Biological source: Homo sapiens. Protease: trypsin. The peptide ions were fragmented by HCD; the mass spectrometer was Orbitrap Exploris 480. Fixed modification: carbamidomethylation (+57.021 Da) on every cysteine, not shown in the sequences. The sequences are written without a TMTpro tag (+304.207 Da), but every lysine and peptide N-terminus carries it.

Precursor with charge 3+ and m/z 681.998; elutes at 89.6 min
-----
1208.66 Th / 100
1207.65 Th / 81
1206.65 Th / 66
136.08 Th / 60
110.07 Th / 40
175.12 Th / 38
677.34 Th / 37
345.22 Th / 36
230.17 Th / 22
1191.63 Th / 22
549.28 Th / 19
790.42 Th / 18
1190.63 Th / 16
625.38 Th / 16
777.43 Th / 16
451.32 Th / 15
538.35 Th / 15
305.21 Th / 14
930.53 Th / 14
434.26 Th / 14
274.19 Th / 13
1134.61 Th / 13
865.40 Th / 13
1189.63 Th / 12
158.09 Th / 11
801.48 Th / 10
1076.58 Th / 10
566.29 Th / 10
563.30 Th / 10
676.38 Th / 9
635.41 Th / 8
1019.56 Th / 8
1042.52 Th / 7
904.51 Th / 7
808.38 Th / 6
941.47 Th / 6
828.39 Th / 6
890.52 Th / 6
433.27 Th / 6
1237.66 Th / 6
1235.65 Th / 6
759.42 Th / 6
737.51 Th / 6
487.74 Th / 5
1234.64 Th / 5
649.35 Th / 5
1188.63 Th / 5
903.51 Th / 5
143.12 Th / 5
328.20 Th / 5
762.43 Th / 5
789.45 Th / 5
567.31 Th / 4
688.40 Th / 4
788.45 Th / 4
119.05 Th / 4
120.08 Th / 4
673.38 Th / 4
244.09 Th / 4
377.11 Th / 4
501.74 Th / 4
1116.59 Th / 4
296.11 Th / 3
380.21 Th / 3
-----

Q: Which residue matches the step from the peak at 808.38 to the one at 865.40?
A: Observed 57.02, residue mass 57.02, matched to glycine (G).

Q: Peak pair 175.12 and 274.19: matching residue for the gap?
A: The gap amounts to 99.07; the matching residue is valine (V) at residue mass 99.07.

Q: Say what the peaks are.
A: 110.07: immonium H; 120.08: immonium F; 136.08: immonium Y; 158.09: y1-NH3; 175.12: y1; 274.19: y2; 305.21: intact tag; 433.27: b1; 501.74: b6²⁺; 566.29: y4; 808.38: b4; 828.39: y6; 865.40: b5; 941.47: y7; 1042.52: y8

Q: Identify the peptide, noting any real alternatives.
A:
  QMEDGHTLFDYEVR	0.99
Likely interfering peptide: EELTLEGIR/2 at m/z 682.39, with 345.22: y3; 563.30: b2; 676.38: b3; 688.40: y6; 777.43: b4; 801.48: y7; 890.52: b5; 930.53: y8; 1019.56: b6; 1076.58: b7